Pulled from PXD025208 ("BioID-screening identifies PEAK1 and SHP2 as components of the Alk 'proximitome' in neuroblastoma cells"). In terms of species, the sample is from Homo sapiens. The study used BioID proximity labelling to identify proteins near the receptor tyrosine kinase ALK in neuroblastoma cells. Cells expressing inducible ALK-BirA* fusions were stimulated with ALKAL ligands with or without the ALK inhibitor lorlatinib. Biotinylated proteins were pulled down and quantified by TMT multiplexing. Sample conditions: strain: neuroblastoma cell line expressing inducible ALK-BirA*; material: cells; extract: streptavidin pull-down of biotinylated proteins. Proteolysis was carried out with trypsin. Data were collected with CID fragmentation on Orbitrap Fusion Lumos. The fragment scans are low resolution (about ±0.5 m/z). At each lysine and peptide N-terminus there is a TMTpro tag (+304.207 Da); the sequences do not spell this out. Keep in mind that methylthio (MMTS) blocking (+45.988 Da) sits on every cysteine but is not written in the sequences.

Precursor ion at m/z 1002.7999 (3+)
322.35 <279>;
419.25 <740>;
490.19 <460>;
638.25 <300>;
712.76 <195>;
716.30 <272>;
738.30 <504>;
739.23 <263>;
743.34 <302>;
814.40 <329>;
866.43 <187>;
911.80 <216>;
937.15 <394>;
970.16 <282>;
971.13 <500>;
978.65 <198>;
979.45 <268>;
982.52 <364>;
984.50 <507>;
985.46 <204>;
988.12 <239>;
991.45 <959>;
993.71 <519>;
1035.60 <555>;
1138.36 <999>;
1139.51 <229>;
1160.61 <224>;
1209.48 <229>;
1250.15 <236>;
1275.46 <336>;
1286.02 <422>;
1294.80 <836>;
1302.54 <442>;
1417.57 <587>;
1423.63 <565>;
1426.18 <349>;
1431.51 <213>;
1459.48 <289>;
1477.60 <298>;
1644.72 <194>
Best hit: NPQVASTWNEVNSHSNAQCVSNNR, secure
Modified residues: only the fixed ones; Formula: C116[13C]7H193N39[15N]2O43S2; Theoretical neutral mass: 3005.3793 Da; Precursor error: -0.5 ppm; Explained intensity: 60%; Backbone bonds with an ion: 12 of 23; Protein's organism: Homo sapiens
Peak assignments: b1 = 419.25, y4 = 490.19, y11(2+) = 638.25, b10(2+) = 716.30, y6 = 738.30, y6 isotope = 739.23, b4 = 743.34, b5 = 814.40, b13(2+) or y7 = 866.43, y8 = 937.15, b15(2+) = 978.65, b7-H2O = 984.50, b16(2+) = 1035.60, y10 = 1138.36, y10 isotope = 1139.51, a8 = 1160.61, b19(2+) = 1209.48, b20-H2O(2+) = 1250.15, y11 = 1275.46, y23(2+) = 1294.80, b21(2+) or b9 = 1302.54, b10 = 1431.51, y13-NH3 = 1459.48, b12 = 1644.72